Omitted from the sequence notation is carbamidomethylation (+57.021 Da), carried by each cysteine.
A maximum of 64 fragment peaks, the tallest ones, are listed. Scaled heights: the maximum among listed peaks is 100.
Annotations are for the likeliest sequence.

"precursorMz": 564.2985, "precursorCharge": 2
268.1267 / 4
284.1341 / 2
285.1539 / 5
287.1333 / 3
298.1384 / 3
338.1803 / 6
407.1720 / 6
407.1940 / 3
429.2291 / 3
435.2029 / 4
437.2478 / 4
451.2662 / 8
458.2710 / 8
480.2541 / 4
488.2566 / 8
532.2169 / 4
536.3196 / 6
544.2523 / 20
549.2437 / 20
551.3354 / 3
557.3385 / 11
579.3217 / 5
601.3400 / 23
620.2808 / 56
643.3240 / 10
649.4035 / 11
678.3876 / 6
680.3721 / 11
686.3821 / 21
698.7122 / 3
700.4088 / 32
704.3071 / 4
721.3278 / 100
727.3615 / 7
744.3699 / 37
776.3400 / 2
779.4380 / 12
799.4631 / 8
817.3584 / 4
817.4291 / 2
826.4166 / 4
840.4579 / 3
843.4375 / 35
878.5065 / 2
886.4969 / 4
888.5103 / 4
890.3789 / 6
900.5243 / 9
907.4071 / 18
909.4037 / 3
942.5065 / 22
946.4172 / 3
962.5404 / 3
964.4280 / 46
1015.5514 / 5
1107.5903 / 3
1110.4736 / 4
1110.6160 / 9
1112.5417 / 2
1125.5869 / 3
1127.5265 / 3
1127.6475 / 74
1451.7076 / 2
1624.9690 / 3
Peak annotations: 407.1940 y3; 544.2523 y4; 643.3240 y5; 744.3699 y6; 843.4375 y7; 942.5065 y8; 285.1539 b3; 962.5404 b9; 480.2541 y4-CH4SO; 579.3217 y5-CH4SO; 680.3721 y6-CH4SO; 779.4380 y7-CH4SO; 826.4166 y7-NH3; 878.5065 y8-CH4SO; 268.1267 b3-NH3
Call: GQVVTVHLQM[Oxidation]
Conf.: high
PTMs: oxidation on M10
Molecular formula: C48H82N14O15S
Theoretical neutral mass: 1126.5805 Da
Intensity explained: 23%
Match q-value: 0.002
Source protein: Peptidyl-prolyl cis-trans isomerase FKBP8 (Fkbp8, O35465)
Measured neutral mass: 1126.582 Da
Peptide ends: one end was not made by the enzyme

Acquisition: Taxonomy: Mus musculus. Recorded for this sample: treatment: proximity-dependent biotinylation of Lima1 interactors; extract: anti-biotin antibody enrichment of biotinylated peptides. Enzyme used for proteolysis: trypsin. Run on timsTOF Pro. Note that fragments of known charge are reported as if singly charged.